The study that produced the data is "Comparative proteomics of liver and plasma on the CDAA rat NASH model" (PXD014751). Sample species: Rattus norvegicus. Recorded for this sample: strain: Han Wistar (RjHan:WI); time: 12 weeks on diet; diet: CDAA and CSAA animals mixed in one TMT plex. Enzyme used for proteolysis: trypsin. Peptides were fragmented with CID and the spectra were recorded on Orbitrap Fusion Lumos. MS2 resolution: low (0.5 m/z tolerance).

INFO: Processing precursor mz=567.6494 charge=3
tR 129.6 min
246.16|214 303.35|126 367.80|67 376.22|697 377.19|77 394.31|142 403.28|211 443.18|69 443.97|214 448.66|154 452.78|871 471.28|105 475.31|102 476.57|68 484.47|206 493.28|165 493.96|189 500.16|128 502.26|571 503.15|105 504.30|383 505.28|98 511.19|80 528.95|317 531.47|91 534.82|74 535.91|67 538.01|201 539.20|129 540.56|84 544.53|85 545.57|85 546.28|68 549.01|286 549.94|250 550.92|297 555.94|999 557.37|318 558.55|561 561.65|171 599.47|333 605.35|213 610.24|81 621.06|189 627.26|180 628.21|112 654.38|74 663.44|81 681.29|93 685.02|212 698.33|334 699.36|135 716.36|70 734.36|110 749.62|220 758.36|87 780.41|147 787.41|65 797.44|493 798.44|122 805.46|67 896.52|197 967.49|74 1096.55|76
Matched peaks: 303.35 is y3²⁺; 367.80 is y4²⁺; 376.22 is y1; 377.19 is y1 iso1; 403.28 is y5²⁺; 443.18 is b4; 448.66 is b9²⁺; 452.78 is y6²⁺; 475.31 is b10-H2O²⁺; 484.47 is b10²⁺; 493.28 is y7-H2O²⁺; 502.26 is y7²⁺; 504.30 is y2; 505.28 is y2 iso1; 528.95 is y8-H2O²⁺; 538.01 is y8²⁺; 549.01 is b11²⁺; 561.65 is precursor-H2O³⁺; 599.47 is b12²⁺; 605.35 is y3; 610.24 is b6-NH3; 627.26 is b6; 654.38 is b13-H2O²⁺; 663.44 is b13²⁺; 685.02 is y11-H2O²⁺; 698.33 is b7; 699.36 is b7 iso1; 716.36 is y4-H2O; 734.36 is y4; 758.36 is y12²⁺; 787.41 is y5-H2O; 797.44 is b8; 798.44 is b8 iso1; 805.46 is y5; 896.52 is b9; 967.49 is b10; 1096.55 is b11
Best match: ANEQLAAVVAETQK[TMT6plex]
Probability correct: 99%
Competing matches: none close
Theoretical neutral mass: 1699.9308 Da; Bonds covered: 10 of 13; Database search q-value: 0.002; Protein match: Arginase-1 (Arg1, P07824); Position in protein: 76-89; Species: Rattus norvegicus; Observed mass: 1699.926 Da; Order not shown by the fragments: A1-N2, E3-Q4, L5-A6